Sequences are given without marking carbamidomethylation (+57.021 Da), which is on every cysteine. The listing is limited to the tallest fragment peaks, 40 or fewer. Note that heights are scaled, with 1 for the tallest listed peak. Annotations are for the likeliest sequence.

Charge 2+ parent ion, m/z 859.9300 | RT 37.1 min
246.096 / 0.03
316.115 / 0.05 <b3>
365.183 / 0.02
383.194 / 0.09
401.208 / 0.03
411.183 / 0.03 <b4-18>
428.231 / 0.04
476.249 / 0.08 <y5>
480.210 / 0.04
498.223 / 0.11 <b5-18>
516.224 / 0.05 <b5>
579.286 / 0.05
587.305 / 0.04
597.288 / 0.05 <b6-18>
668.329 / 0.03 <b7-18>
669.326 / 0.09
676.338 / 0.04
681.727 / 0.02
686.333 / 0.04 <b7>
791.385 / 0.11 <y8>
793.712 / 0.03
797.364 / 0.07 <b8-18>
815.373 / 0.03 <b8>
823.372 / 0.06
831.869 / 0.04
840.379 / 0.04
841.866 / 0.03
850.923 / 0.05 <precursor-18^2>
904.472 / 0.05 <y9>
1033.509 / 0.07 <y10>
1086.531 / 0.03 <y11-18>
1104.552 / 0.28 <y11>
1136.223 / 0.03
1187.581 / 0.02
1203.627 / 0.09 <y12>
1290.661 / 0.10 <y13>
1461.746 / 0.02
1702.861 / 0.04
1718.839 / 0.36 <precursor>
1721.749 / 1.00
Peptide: EEGISVAELDSIQGSGK
How sure: 99%
PTMs: none | Calculated monoisotopic mass: 1717.8370 Da | Error: +4.9 ppm | Intensity explained: 48% | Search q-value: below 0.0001 | Precursor neutral mass: 1717.845 Da | Order not shown by the fragments: E1-G3, D10-I12, Q13-K17

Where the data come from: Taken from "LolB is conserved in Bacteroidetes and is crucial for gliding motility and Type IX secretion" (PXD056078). Species sampled: Flavobacterium johnsoniae. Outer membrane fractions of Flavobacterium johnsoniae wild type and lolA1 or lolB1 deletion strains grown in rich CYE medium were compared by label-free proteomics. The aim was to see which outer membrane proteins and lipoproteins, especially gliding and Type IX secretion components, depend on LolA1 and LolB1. Proteolysis: trypsin. Spectrometer: timsTOF Pro.